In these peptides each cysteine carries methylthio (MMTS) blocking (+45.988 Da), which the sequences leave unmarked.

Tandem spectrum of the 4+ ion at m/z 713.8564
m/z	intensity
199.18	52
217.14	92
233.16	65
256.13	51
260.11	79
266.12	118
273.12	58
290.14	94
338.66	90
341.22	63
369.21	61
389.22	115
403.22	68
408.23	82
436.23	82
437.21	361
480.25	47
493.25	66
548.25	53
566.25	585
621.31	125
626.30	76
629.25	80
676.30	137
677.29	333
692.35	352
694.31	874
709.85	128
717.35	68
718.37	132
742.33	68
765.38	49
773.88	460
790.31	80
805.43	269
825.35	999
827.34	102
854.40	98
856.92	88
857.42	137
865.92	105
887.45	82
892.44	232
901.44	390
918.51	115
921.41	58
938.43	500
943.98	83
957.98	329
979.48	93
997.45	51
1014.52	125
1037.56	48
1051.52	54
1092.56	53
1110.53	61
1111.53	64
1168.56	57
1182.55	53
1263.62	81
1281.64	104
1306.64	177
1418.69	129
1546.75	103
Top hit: LANHGQAILCTIHQPSAILMQEFDR [confident]
Molecular formula: C123H198N36O36S3 | Observed mass: 2851.396 Da | Stretches of unproven order: L1-H4, C10-T11, P15-S16, D24-R25
Annotated peaks: 256.13 PSA internal; 260.11 MQ internal; 266.12 HQ internal; 273.12 y2-NH3; 290.14 y2; 338.66 y5-H2O²⁺; 369.21 PSAI internal; 403.22 b8²⁺; 408.23 a4; 436.23 b4; 437.21 y3; 480.25 TIHQ internal; 493.25 b5; 548.25 y4-H2O; 566.25 y4; 621.31 b6; 676.30 y5-H2O; 677.29 y5-NH3; 692.35 b7; 694.31 y5; 709.85 b13²⁺; 773.88 b14²⁺; 805.43 b8; 825.35 y6; 856.92 b16-H2O²⁺; 857.42 b16-NH3²⁺; 865.92 b16²⁺; 892.44 b17-H2O²⁺; 901.44 b17²⁺; 918.51 b9; 921.41 y7-NH3; 938.43 y7; 957.98 b18²⁺; 1014.52 b19²⁺; 1051.52 y8; 1168.56 b11; 1263.62 b12-H2O; 1281.64 b12; 1306.64 y11; 1418.69 b13; 1546.75 b14

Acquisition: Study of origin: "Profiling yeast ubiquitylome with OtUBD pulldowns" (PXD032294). The analysed material came from Saccharomyces cerevisiae. Conditions of this sample: material: whole cell lysate, affinity pulldown eluate; medium: YPD; time: mid-exponential phase. Peptides were generated by digestion with trypsin. The spectra were recorded on Q Exactive.